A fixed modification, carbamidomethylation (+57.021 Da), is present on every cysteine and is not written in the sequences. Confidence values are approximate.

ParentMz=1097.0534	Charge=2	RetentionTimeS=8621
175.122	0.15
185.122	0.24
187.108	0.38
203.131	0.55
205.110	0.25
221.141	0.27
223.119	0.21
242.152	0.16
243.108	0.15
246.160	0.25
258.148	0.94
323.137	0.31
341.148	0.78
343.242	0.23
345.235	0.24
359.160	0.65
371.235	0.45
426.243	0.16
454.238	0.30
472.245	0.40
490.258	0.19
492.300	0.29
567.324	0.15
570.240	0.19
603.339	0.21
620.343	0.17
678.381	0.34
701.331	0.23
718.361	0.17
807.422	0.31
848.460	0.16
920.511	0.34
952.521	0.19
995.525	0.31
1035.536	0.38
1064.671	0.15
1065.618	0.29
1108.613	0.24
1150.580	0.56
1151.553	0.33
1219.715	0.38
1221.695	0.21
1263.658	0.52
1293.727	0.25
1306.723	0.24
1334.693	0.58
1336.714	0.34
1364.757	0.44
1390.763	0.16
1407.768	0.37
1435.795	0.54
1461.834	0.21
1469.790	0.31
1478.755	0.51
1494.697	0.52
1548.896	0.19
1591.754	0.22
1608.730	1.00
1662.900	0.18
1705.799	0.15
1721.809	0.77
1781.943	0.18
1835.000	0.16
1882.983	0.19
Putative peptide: ETQILNCALDDIEWFVAR (99%)
Modified residues: only the fixed ones
Chemical formula: C97H149N25O31S
Theoretical neutral mass: 2192.0572 Da
Precursor mass error: +16.0 ppm
Intensity explained: 33%
Bonds covered: 14 of 17
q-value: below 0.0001
Taxon: Homo sapiens
Observed mass: 2192.092 Da
Order not shown by the fragments: E1-Q3, L5-N6
Peak identities: b_3-H2O at 341.148, b_3 at 359.160, y_11 at 1334.693, y_9 at 1150.580, y_10 at 1263.658, y_12 at 1494.697, b_4 at 472.245, y_8 at 1035.536, y_5 at 678.381, y_7 at 920.511, y_6 at 807.422, b_4-H2O at 454.238, y_4 at 492.300, y_2 at 246.160, y_3 at 345.235, y_13-NH3 at 1591.754, y_1 at 175.122, b_5-H2O at 567.324

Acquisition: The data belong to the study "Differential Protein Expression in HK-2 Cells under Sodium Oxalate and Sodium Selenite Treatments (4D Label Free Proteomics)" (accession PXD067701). The sample material stems from Homo sapiens. Sample conditions: strain: HK-2; material: cells; treatment: sodium oxalate. Proteolytic enzyme: trypsin. Instrument and fragmentation method: Q Exactive, HCD.